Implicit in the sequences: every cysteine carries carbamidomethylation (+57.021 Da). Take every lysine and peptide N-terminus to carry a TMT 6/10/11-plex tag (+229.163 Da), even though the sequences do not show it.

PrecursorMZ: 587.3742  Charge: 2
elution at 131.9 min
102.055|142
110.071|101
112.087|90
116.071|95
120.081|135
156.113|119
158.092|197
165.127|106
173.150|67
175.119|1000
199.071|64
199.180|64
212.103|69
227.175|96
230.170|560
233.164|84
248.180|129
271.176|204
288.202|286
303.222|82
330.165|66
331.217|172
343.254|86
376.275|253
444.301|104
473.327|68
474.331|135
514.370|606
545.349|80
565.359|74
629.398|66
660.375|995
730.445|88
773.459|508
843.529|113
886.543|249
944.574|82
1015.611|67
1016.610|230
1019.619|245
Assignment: TLTDLLLR
Chance of being right: 0.99
Modified residues: only the fixed ones | Calculated monoisotopic mass: 1172.7332 Da | Error: +0.6 ppm | Share of listed intensity explained: 71% | Order not shown by the fragments: none
Interpreted peaks:
102.055|142 unassigned
110.071|101 unassigned
112.087|90 immonium R-NH3
116.071|95 unassigned
120.081|135 unassigned
156.113|119 unassigned
158.092|197 y1-NH3+
165.127|106 unassigned
173.150|67 unassigned
175.119|1000 y1+
199.071|64 unassigned
199.180|64 LL-CO internal
212.103|69 unassigned
227.175|96 LL internal
230.170|560 tag ion
233.164|84 unassigned
248.180|129 unassigned
271.176|204 y2-NH3+
288.202|286 y2+
303.222|82 a1+
330.165|66 LTD internal
331.217|172 b1+
343.254|86 unassigned
376.275|253 unassigned
444.301|104 b2+
473.327|68 unassigned
474.331|135 unassigned
514.370|606 y4+
545.349|80 b3+
565.359|74 unassigned
629.398|66 y5+
660.375|995 b4+
730.445|88 y6+
773.459|508 b5+
843.529|113 y7+
886.543|249 b6+
944.574|82 unassigned
1015.611|67 unassigned
1016.610|230 unassigned
1019.619|245 unassigned

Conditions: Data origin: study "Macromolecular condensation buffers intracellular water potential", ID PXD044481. The biological material was derived from Mus musculus. Experimental condition: material: primary lung fibroblasts; tmt channels: control, hypoosmotic, hyperosmotic, low temperature, high temperature (duplicates) mixed in one run. Protein cleavage by trypsin. Acquired on Q Exactive with HCD.